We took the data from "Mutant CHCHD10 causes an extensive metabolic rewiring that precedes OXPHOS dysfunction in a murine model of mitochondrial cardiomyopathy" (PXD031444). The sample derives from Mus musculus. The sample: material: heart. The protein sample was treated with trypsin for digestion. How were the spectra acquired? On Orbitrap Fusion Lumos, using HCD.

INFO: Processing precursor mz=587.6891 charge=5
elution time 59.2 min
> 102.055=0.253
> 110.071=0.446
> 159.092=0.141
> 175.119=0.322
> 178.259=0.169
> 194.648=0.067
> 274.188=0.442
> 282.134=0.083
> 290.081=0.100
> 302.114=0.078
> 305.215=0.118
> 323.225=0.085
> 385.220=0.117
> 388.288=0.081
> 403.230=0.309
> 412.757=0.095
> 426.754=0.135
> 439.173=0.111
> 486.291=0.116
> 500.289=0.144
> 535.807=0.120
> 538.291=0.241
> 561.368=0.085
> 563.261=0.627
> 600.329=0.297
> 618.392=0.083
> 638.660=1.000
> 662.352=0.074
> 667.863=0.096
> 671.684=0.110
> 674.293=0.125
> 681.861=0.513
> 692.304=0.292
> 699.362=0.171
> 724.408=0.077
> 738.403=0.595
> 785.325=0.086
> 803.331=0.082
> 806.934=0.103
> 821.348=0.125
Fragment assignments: y1 +R (175.12); y2 +V (274.19); y3 +E (403.23); y4 +C[Carbamidomethyl] (563.26); y4^2+ (282.13); y5 +E (692.30); y6 +E (821.35); b2 +[TMTpro]-KQ (561.37); b3 +G (618.39); b5^2+ +PH (426.75); b6^2+ +F (500.29); b7^2+ +A (535.81); b8^2+ +E (600.33); b9^2+ +Y (681.86); b10^2+ +L (738.40); b11^2+ +H (806.93); b11^3+ (538.29); b13^3+ +WD (638.66); b14^3+ +V (671.68); y3-18 (385.22); y5-18 (674.29); y6-18 (803.33); int EC[Carbamidomethyl] (290.08); int WD (302.11); int HWD (439.17); imm. E (102.06); imm. H (110.07); imm. W (159.09); intact tag (305.22)
Best match: [TMTpro]-KQGPHFAEYLHWDVTEEC[Carbamidomethyl]EVR - 0.80; else K[TMTpro]QGPHFAEYLHWDVTEEC[Carbamidomethyl]EVR - 0.20
Too few site-determining ions to place the modification firmly.
Taxon: Mus musculus